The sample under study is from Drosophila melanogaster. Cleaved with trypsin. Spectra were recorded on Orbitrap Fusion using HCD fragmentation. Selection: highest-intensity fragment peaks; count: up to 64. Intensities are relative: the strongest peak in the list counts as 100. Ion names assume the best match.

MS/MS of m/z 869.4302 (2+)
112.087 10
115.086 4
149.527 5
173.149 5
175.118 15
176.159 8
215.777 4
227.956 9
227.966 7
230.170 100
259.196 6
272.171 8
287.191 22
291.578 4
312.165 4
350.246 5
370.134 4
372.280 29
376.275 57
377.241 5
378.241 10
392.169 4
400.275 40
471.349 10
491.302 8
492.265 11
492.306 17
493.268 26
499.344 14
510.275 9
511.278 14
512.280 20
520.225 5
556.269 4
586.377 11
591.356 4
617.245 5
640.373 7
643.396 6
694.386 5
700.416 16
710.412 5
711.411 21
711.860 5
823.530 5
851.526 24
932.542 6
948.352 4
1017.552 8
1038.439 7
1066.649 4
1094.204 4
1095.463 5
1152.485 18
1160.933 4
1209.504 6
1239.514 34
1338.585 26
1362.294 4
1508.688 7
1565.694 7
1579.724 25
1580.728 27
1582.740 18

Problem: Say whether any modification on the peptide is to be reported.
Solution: Yes - a TMT 6/10/11-plex tag on the N-terminus and carbamidomethylation on C14.

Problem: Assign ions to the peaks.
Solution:
y1	175.118
y3	392.169
y4	520.225
y9	1038.439
y10	1095.463
y11	1152.485
y12	1239.514
y13	1338.585
b1	287.191
b2	400.275
b3	499.344
b4	586.377
b5	643.396
b6	700.416
b9	1017.552
y5-17	617.245
a1	259.196
a2	372.280
a3	471.349
R-17 immonium	112.087
whole tag	230.170

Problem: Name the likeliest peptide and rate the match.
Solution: (+229.16)-GIVSGGPYGSNQGC(+57.02)R (prob. 99%)

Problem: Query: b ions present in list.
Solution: b1, b2, b3, b4, b5, b6 and b9.